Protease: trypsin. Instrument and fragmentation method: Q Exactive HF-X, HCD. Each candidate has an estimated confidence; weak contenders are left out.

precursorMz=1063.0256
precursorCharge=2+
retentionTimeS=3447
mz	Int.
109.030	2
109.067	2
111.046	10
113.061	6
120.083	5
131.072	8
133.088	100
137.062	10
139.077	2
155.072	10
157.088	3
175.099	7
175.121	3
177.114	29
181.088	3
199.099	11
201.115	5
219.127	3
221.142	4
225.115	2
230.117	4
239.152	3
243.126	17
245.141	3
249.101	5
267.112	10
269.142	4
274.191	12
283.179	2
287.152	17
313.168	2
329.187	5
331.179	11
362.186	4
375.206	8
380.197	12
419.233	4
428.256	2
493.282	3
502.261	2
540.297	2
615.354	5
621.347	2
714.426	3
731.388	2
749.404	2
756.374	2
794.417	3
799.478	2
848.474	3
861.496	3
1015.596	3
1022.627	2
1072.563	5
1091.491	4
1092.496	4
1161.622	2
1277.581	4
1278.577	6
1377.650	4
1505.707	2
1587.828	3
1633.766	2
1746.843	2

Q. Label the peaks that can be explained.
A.
380.197 → b3
274.191 → y2
267.112 → b2
120.083 → immonium F
249.101 → b2-H2O
362.186 → b3-H2O
1277.581 → y10
1092.496 → y9 M+1
1091.491 → y9
493.282 → b4
848.474 → b7
175.121 → y1
756.374 → y6
731.388 → b6-H2O
621.347 → b5
749.404 → b6

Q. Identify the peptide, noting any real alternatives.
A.
1. EHLLQQVWGYDYFGDVR | 99%

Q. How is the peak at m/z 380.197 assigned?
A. m/z 380.197 is assigned as b3, that is, the first 3 residues (EHL), charge 1+.